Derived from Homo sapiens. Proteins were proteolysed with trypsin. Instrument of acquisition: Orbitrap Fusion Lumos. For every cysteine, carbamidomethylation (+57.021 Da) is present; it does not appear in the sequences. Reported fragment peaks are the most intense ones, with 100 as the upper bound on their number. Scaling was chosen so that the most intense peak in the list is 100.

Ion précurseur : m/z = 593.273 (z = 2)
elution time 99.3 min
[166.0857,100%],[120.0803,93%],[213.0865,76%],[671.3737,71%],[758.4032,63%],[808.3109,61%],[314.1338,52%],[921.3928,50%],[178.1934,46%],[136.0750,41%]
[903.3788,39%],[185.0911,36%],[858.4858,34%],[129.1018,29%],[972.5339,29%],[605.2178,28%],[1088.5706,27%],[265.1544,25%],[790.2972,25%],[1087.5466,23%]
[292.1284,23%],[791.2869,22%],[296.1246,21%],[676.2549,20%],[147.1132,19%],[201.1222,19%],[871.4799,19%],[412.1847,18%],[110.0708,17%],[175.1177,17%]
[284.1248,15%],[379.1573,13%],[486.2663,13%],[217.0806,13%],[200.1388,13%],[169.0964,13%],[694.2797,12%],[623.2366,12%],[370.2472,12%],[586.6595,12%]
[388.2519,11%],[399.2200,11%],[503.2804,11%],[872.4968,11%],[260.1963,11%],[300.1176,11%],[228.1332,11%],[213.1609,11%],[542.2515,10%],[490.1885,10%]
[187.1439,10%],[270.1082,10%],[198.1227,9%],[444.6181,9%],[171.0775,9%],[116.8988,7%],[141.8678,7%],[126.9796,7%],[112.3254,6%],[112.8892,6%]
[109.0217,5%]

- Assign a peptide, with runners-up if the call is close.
  ESYQDANLVF (prob. 99%)

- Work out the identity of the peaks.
  120.0803 is F immonium, 136.0750 is Y immonium, 166.0857 is y1, 217.0806 is b2, 265.1544 is y2, 490.1885 is b4-H2O, 605.2178 is b5-H2O, 623.2366 is b5, 676.2549 is b6-H2O, 790.2972 is b7-H2O, 791.2869 is b7-NH3, 808.3109 is b7, 903.3788 is b8-H2O, 921.3928 is b8

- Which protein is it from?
  S-arrestin (SAG, P10523), residues 370 to 379.